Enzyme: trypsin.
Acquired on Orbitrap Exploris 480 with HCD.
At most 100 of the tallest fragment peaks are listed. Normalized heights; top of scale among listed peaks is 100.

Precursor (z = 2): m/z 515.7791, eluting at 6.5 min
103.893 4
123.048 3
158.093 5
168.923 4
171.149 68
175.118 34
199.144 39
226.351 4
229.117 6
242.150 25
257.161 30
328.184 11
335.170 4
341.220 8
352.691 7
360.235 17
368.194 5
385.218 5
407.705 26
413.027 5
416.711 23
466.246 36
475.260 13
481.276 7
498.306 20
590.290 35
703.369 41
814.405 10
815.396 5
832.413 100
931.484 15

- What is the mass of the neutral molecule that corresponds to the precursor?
  Computed: 1029.544 Da. Method: (m/z − 1.00728) × 2.

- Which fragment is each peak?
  {"y_1 +R": 175.118, "y_3 +KG": 360.235, "y_4 +D": 475.260, "y_5 +D": 590.290, "y_6 +I": 703.369, "y_7 +E": 832.413, "y_7 2+": 416.711, "y_8 +V": 931.484, "y_8 2+": 466.246, "b_2 +VV": 199.144, "b_3 +E": 328.184, "y_1-NH3": 158.093, "y_7-H2O": 814.405, "y_7-NH3": 815.396, "y_7-H2O 2+": 407.705, "a_2": 171.149, "int(VE)": 229.117}

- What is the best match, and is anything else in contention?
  {"VVEIDDKGR": "99%"}

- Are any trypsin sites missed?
  Yes; the enzyme missed 1, after K7.